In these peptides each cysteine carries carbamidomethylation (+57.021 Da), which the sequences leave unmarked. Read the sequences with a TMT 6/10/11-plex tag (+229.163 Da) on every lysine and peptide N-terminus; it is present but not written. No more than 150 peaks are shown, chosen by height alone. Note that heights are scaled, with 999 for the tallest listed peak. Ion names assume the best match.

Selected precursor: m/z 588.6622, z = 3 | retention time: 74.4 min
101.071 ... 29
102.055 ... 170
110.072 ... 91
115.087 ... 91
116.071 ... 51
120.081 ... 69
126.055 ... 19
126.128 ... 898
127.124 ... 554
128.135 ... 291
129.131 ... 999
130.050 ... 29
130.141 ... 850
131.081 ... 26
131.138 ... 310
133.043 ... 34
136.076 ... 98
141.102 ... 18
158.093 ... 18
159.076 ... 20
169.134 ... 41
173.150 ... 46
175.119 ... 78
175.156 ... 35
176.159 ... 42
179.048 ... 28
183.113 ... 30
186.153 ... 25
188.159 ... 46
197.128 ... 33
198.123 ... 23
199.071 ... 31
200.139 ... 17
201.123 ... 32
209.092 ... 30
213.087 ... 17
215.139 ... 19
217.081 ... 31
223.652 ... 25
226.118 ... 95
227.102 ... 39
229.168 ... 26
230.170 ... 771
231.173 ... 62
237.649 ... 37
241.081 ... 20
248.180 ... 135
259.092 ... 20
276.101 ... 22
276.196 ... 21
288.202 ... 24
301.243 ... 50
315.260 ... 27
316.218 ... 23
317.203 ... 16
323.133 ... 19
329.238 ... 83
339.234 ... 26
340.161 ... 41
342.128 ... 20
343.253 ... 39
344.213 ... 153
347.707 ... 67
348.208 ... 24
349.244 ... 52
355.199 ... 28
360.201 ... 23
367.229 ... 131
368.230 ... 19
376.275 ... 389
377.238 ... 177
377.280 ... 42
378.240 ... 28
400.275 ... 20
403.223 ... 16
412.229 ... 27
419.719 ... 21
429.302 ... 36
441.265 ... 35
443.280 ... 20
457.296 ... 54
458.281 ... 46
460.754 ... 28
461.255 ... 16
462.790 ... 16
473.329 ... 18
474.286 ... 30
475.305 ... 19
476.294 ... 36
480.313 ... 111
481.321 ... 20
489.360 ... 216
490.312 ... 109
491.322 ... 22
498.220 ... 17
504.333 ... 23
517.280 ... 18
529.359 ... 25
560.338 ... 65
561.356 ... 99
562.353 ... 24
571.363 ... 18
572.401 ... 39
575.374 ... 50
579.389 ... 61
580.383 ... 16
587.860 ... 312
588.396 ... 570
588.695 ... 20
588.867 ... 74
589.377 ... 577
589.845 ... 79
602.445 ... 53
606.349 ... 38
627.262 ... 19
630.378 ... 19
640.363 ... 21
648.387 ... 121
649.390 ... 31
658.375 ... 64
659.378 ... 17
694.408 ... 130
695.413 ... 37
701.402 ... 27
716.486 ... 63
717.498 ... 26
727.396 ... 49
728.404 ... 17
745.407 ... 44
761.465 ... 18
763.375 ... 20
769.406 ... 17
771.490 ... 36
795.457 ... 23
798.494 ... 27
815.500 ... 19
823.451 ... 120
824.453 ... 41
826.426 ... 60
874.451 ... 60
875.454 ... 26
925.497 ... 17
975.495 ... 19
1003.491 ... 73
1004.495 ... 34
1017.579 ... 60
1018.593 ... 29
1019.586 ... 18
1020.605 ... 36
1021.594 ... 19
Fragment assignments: {"376.28": "y1", "561.36": "y3", "648.39": "y4", "761.47": "y5", "377.24": "b1", "474.29": "b2", "658.38": "b4", "745.41": "b5", "874.45": "b6", "1003.49": "b7", "630.38": "y4-H2O", "640.36": "b4-H2O", "727.40": "b5-H2O", "349.24": "a1", "975.50": "a7", "498.22": "int PPSSE", "627.26": "int PPSSEE", "102.06": "E immonium", "120.08": "F immonium", "230.17": "cleaved tag", "126.13": "tag reporter", "127.12": "tag reporter", "128.14": "tag reporter", "129.13": "tag reporter", "130.14": "tag reporter", "131.14": "tag reporter", "231.17": "cleaved tag M+1", "377.28": "y1 M+1", "378.24": "b1 M+1", "649.39": "y4 M+1", "659.38": "b4 M+1", "728.40": "b5-H2O M+1", "875.45": "b6 M+1", "1004.50": "b7 M+1"}
Best candidate: FPPSSEELSANK, 90%
Chemical formula: C73[13C]8H128N16[15N]2O25
Monoisotopic mass: 1762.9507 Da
Precursor mass error: +8.0 ppm
Intensity explained: 51%
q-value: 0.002
Peptide ends: one end was not made by the enzyme

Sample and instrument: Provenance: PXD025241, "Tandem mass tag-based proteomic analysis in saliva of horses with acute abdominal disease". Material from Equus caballus was analysed. Experimental condition: material: saliva; mixed conditions: acute abdominal disease and healthy horses with pooled internal standard. The proteins underwent trypsin digestion. Tandem mass spectra were obtained on Q Exactive Plus.